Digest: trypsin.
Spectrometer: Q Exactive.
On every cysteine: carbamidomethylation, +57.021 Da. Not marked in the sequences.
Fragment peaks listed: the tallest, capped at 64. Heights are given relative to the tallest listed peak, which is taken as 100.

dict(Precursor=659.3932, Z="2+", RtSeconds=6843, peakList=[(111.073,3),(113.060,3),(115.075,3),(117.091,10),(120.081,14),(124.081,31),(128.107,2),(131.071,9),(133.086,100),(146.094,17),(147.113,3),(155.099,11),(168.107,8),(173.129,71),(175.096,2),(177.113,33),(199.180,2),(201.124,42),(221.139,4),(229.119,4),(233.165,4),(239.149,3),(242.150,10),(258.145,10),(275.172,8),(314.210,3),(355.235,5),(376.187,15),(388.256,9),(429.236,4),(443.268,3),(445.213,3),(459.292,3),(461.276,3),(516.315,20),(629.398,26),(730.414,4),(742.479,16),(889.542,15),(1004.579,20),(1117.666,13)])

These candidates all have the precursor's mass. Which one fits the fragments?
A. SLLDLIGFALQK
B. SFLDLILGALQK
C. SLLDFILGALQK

(C)
Ion types: b and y; matched: 10 for A, 7 for B and 13 for C.

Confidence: 99%
Labelled peaks: imm. F = 120.081, y1 = 147.113, a2 = 173.129, b2 = 201.124, internal LD = 229.119, internal LQ = 242.150, y2-NH3 = 258.145, y2 = 275.172, b3 = 314.210, internal ILGA = 355.235, internal LDF = 376.187, y3 = 388.256, b4 = 429.236, y4 = 459.292, y5 = 516.315, y6 = 629.398, y7 = 742.479, y8 = 889.542, y9 = 1004.579, y10 = 1117.666